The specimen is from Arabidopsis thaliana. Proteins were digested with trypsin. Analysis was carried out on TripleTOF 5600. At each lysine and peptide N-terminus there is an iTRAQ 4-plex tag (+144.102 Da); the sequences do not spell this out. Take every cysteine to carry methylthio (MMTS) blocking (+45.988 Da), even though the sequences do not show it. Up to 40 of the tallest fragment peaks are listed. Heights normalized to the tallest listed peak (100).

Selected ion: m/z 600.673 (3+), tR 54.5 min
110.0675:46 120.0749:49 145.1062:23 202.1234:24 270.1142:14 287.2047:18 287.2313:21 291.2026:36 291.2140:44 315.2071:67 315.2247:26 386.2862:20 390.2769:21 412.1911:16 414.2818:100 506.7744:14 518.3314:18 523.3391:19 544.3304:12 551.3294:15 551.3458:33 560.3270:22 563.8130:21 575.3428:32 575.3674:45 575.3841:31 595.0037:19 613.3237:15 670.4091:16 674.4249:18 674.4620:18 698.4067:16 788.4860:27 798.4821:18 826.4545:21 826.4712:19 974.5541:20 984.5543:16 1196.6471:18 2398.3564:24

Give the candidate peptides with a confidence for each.
GLVHFQWNVGQVK
ID confidence: confident

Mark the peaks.
b3	414.2818
y4	575.3674
y1	291.2140
b4	551.3458
y6	788.4860
y2	390.2769
a3	386.2862
y7	974.5541
p-NH3 3+	595.0037
b6	826.4712
y5	674.4249
b5	698.4067
a5	670.4091
b9 2+	613.3237
b7 2+	506.7744

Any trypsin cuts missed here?
Zero missed sites.

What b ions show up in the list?
b3, b4, b5, b6, b7 and b9.

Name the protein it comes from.
Germin-like protein subfamily T member 1 (GLP1, P92995), residues 155 to 167; the same sequence is also encoded elsewhere (other genes: 1).

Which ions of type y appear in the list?
y1, y2, y4, y5, y6 and y7.